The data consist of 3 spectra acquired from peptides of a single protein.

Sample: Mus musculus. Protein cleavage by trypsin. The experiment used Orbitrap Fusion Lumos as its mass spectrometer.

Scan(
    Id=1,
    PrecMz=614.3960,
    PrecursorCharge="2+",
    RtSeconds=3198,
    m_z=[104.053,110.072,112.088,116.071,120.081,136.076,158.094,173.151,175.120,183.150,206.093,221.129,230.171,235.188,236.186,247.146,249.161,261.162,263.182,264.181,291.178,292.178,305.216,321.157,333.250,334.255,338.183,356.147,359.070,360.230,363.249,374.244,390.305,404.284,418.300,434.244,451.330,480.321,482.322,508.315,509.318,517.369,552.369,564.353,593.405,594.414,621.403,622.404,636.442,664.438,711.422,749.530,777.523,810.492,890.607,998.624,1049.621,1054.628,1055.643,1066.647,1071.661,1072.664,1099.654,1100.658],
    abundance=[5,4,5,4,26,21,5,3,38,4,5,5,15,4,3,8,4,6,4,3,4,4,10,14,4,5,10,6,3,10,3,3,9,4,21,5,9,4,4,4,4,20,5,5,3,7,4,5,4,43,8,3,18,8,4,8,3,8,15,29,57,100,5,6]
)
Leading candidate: (tmtpro)-LVFIIYR
ID confidence: confident
What each peak is: 112.088 = imm. R-NH3, 120.081 = imm. F, 136.076 = imm. Y, 158.094 = y1-NH3, 175.120 = y1, 305.216 = cleaved tag, 321.157 = y2-NH3, 338.183 = y2, 360.230 = VFI internal, 374.244 = FII internal, 390.305 = a1, 418.300 = b1, 434.244 = y3-NH3, 517.369 = b2, 564.353 = y4, 636.442 = a3, 664.438 = b3, 711.422 = y5, 749.530 = a4, 777.523 = b4, 810.492 = y6, 890.607 = b5

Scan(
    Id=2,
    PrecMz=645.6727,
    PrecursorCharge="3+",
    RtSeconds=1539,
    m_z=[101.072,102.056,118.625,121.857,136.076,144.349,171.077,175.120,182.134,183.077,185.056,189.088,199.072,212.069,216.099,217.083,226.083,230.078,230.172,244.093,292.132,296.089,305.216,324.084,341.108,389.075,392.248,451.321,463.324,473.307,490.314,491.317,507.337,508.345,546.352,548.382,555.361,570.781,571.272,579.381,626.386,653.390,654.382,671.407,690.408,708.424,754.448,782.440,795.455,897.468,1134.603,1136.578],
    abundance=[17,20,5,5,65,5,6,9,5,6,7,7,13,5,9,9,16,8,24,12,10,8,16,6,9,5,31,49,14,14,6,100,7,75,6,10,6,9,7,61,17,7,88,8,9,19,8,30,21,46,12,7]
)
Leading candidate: (tmtpro)-SVYQDNESEAGK(tmtpro)
ID confidence: confident
What each peak is: 101.072 = imm. Q, 102.056 = imm. E, 136.076 = imm. Y, 189.088 = ES-CO internal, 199.072 = ES-H2O internal, 216.099 = QD-CO internal, 217.083 = ES internal, 230.078 = DN internal, 244.093 = QD internal, 292.132 = YQ internal, 305.216 = cleaved tag, 392.248 = b1, 451.321 = y1, 463.324 = a2, 473.307 = b2-H2O, 491.317 = b2, 508.345 = y2, 579.381 = y3, 626.386 = a3, 654.382 = b3, 690.408 = y4-H2O, 708.424 = y4, 754.448 = a4, 782.440 = b4, 795.455 = y5, 897.468 = b5

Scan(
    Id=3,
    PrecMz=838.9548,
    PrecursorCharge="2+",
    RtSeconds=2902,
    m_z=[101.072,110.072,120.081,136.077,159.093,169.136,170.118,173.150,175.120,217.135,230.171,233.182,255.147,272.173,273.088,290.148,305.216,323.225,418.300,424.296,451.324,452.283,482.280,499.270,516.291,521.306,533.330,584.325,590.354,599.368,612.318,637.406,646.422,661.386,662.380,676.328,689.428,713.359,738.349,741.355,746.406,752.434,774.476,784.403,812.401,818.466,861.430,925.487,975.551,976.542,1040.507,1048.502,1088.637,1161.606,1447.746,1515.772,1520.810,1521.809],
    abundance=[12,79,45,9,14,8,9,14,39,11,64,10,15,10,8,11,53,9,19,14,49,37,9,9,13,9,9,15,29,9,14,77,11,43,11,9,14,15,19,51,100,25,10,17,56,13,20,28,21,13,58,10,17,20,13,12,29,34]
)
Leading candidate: (tmtpro)-FC(cam)EALDWK(tmtpro)
ID confidence: confident
What each peak is: 120.081 = imm. F, 159.093 = imm. W, 305.216 = cleaved tag, 424.296 = a1, 451.324 = y1, 452.283 = b1, 584.325 = a2, 612.318 = b2, 637.406 = y2, 752.434 = y3, 784.403 = a4, 812.401 = b4, 925.487 = b5, 1040.507 = b6

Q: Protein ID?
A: Adhesion G protein-coupled receptor L2 (Adgrl2, Q8JZZ7).

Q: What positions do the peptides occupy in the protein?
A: SVYQDNESEAGK (330-341), FCEALDWK (472-479), LVFIIYR (719-725).

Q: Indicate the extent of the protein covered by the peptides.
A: 27 of 1487 residues, which is 2%.